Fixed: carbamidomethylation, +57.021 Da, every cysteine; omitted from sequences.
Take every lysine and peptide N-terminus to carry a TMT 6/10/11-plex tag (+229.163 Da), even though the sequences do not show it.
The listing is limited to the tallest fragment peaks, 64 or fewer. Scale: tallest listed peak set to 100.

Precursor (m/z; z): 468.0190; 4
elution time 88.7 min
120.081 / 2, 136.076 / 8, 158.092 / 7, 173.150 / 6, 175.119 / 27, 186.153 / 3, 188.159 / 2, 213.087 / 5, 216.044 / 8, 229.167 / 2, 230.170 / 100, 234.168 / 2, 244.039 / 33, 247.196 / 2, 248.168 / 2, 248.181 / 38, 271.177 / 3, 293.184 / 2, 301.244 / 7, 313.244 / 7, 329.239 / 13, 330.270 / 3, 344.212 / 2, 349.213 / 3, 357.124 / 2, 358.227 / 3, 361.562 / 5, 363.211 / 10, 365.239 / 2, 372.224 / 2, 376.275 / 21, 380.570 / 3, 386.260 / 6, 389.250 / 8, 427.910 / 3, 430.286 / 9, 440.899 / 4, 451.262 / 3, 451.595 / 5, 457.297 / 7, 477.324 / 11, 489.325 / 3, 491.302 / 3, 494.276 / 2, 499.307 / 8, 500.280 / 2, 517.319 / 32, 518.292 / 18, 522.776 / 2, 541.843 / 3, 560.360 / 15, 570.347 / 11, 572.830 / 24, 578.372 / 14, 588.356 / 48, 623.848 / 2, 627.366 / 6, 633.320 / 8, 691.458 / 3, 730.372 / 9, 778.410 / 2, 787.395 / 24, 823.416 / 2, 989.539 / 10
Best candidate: VTSAHKGPDETLR
Posterior probability: 99%
Molecular formula: C75[13C]8H139N21[15N]2O25
Bonds covered: 11 of 12
Taxon: Homo sapiens
Observed mass: 1868.047 Da
Order not shown by the fragments: T11-L12
Marked peaks:
* 158.092 = y1-17
* 175.119 = y1
* 213.087 = internal-PD
* 230.170 = intact tag
* 271.177 = y2-17
* 301.244 = a1
* 329.239 = b1
* 361.562 = b6^3
* 363.211 = b5^2
* 372.224 = y3-17
* 380.570 = b7^3
* 389.250 = y3
* 427.910 = y9^3
* 430.286 = b2
* 451.262 = b9^3
* 451.595 = b9^3 13C
* 489.325 = a3
* 494.276 = b10^3
* 499.307 = b3-18
* 500.280 = y4-18
* 517.319 = b3
* 518.292 = y4
* 541.843 = b6^2
* 560.360 = a4
* 570.347 = b7^2
* 572.830 = y8^2
* 588.356 = b4
* 627.366 = internal-KGPD
* 633.320 = y5
* 730.372 = y6
* 787.395 = y7

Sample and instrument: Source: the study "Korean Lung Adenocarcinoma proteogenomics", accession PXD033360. The analysed material came from Homo sapiens. The sample: material: lung tissue; clinical group: never-smoker lung adenocarcinoma without EGFR or ALK alteration; extract: tryptic peptides, high-pH reversed-phase fraction, global proteome; fraction: 22. Digestion was done with trypsin. Measured on Q Exactive (HCD).